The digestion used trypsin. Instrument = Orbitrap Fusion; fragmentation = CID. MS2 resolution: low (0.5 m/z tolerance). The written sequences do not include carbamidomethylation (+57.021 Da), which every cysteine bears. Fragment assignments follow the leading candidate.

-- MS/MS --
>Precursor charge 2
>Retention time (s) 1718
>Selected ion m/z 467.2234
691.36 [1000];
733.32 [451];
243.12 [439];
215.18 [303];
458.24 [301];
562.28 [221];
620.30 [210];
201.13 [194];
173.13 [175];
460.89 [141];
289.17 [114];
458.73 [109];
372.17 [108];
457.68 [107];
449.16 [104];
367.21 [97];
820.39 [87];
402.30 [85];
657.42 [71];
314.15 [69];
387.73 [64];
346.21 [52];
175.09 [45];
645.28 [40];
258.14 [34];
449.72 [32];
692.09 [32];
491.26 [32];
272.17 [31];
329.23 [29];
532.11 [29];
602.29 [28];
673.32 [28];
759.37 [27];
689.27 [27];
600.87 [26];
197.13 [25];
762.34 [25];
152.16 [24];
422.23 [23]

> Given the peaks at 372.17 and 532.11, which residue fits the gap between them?
A difference of 159.94 is observed; it matches cysteine (C) with carbamidomethylation, residue mass 160.03.

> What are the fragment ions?
175.09 (y_1) | 215.18 (a_2) | 243.12 (b_2) | 272.17 (y_2-NH3) | 289.17 (y_2) | 346.21 (y_5^2) | 372.17 (b_3) | 402.30 (y_3) | 458.24 (precursor-H2O^2) | 532.11 (b_4) | 562.28 (y_4) | 645.28 (b_5) | 673.32 (y_5-H2O) | 691.36 (y_5) | 759.37 (b_6) | 820.39 (y_6)

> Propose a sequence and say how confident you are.
LEECLNR
Posterior probability: 0.99